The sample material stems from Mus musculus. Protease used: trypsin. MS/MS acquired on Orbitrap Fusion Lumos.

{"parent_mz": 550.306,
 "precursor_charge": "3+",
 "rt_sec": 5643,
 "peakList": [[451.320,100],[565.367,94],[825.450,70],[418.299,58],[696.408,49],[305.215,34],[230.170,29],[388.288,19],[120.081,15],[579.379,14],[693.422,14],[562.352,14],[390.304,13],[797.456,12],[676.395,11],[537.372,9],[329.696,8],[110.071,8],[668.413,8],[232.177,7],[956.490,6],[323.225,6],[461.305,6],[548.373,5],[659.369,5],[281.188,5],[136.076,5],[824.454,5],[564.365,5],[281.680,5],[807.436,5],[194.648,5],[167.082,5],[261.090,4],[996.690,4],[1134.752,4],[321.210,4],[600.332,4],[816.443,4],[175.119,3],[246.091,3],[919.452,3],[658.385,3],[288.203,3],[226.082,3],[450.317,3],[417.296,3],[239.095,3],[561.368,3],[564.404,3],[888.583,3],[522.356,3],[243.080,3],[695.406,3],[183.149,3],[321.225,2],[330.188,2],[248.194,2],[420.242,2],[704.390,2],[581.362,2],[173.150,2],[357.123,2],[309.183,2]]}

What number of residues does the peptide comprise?
It has 8 residues.

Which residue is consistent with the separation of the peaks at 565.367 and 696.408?
The distance between the peaks is 131.041, which fits the residue mass of methionine (M), 131.040.

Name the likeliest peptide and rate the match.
{"(+304.21)-LFMEMNQK(+304.21)": "secure, 99%"}

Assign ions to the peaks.
immonium F (120.08); ME-H2O internal (243.08); MN internal (246.09); ME internal (261.09); y2-NH3++ (281.68); cleaved tag (305.22); a1 (390.30); b1 (418.30); y1 (451.32); a2 (537.37); y2-H2O (561.37); y2-NH3 (562.35); b2 (565.37); y2 (579.38); a3 (668.41); y3-NH3 (676.40); y3 (693.42); b3 (696.41); a4 (797.46); b4-H2O (807.44); b4 (825.45); b5 (956.49)

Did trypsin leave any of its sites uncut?
Missed sites: 0.

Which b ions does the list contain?
b1, b2, b3, b4 and b5.

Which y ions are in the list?
y1, y2 and y3.

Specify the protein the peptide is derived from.
Serine/threonine-protein phosphatase 2A 56 kDa regulatory subunit gamma isoform (Ppp2r5c, Q60996), residues 396 to 403; the same sequence is also encoded elsewhere (other genes: 1).